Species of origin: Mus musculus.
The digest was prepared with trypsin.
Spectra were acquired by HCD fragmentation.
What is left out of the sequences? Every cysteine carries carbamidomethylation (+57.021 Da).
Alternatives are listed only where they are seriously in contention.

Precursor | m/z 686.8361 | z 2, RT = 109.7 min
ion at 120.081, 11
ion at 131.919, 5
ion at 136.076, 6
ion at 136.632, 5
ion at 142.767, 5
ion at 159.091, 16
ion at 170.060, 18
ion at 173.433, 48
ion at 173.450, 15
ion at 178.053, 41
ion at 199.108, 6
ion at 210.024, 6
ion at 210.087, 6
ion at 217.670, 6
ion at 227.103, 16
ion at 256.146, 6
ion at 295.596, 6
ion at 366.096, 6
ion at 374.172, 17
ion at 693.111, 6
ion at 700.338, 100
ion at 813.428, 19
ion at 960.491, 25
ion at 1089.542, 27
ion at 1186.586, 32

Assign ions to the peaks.
700.338: y6 | 813.428: y7 | 960.491: y8 | 1089.542: y9 | 1186.586: y10 | 256.146: a2 | 199.108: int(PE-CO) | 227.103: int(PE) | 374.172: int(PEF) | 120.081: imm. F | 159.091: imm. W

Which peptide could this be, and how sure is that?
{"WPEFLPQGNER": "99%"}

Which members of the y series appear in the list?
y6, y7, y8, y9 and y10.

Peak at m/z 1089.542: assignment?
m/z 1089.542 is labelled y9, which refers to the last 9 residues (EFLPQGNER), charge 1+.

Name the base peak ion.
The ion at m/z 700.338 is y6, corresponding to the last 6 residues (PQGNER), charge 1+.

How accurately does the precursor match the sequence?
The expected m/z is 686.8359, making the error +0.4 ppm.